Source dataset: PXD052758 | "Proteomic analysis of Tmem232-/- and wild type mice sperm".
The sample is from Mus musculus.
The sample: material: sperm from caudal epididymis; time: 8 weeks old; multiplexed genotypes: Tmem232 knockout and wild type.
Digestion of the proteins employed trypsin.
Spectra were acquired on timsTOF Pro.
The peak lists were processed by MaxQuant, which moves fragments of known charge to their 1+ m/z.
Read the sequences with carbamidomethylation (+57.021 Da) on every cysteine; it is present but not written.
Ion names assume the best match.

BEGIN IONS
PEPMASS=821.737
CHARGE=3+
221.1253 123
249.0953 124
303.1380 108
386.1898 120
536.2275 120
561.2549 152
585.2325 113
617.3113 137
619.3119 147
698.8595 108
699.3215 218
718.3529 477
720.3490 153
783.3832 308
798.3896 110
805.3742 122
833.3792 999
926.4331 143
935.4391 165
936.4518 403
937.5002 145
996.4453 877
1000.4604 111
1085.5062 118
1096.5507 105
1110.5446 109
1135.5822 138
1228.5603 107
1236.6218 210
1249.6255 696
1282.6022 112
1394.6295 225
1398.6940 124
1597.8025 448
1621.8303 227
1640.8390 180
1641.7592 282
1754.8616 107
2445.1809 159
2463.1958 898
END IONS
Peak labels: 2463.1958 prec+, 1236.6218 y11+, 926.4331 b8+, 1135.5822 y10+, 249.0953 b2-H2O+, 585.2325 b5+, 1000.4604 b18-NH3++, 798.3896 y7+, 1096.5507 b10+
Rank 1: HENFGIVEGLMTTVHSYTATQK
How sure: 90%
Modifications: none | Chemical formula: C108H167N29O35S | Explained intensity: 20% | Cleavages seen: 6 of 21 | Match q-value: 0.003 | Observed mass: 2462.189 Da | Specificity: one end was not made by the enzyme | Order not shown by the fragments: H1-G5, I6-E8, G9-L10, T13-H15, S16-K22